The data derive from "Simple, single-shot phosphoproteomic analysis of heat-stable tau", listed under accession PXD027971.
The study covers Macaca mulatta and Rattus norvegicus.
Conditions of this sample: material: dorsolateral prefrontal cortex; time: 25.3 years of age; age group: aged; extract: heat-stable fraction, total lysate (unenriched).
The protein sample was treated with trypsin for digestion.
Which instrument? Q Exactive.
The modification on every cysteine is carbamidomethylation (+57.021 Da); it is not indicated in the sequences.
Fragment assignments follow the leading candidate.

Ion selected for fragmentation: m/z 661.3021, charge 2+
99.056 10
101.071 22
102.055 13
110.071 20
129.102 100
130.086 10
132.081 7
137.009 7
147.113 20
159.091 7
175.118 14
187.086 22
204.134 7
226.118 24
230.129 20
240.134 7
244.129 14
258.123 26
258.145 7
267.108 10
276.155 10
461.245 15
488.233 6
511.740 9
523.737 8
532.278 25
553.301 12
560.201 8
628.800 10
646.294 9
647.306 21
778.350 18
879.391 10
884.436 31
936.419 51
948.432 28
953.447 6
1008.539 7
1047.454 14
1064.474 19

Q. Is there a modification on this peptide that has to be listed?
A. Negative.

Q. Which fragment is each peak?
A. imm Q = 101.071, imm W = 159.091, y1 = 175.118, a2 = 230.129, b2 = 258.123, y5 = 461.245, y11-H2O^2 = 523.737, y6 = 532.278, y7 = 647.306, y8 = 778.350, y9 = 879.391, y10 = 936.419, y11-NH3 = 1047.454, y11 = 1064.474

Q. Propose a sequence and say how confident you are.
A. AWQGTMDAGAASR
P(correct): 0.99
Could also be: -

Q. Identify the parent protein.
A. Scaffold attachment factor B2 (EGK_09961, A0A8J8XLJ0, Macaca mulatta), residues 861 to 873; it is shared, with other genes numbering 1.

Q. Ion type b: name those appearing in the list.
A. b2.

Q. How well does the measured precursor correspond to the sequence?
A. Since the calculated m/z is 661.3013, the error works out to +1.2 ppm.